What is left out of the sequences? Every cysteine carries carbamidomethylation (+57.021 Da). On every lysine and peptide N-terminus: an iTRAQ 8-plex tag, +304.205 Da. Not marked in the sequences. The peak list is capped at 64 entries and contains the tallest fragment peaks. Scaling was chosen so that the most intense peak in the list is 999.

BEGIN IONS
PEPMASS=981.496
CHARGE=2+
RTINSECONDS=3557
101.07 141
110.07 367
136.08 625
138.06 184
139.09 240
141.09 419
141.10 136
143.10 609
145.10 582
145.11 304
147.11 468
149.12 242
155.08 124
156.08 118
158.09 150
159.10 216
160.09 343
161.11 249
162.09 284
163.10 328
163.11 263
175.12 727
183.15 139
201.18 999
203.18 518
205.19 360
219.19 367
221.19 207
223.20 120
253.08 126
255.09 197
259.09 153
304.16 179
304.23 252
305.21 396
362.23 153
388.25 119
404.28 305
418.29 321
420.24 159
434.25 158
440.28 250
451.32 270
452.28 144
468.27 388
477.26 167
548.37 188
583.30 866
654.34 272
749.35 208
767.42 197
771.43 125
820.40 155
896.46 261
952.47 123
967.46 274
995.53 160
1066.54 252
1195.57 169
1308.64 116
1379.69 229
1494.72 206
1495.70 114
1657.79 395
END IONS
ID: YDALEVFAGSGTSGQR
Estimated confidence: high, 99%
Other possibilities: none in contention
Theoretical neutral mass: 1960.9797 Da
Intensity explained: 32%
Observed mass: 1960.977 Da
Order taken from the database: G9-Q15
Matched peaks: 175.12 y1, 749.35 y8, 820.40 y9, 967.46 y10, 1066.54 y11, 1195.57 y12, 1308.64 y13, 1379.69 y14, 1494.72 y15, 468.27 b1, 583.30 b2, 654.34 b3, 767.42 b4, 896.46 b5, 995.53 b6, 158.09 y1-NH3, 440.28 a1, 101.07 imm Q, 136.08 imm Y

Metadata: The sample was obtained from Homo sapiens. The enzyme used for digestion was trypsin. The mass spectrometer was Q Exactive.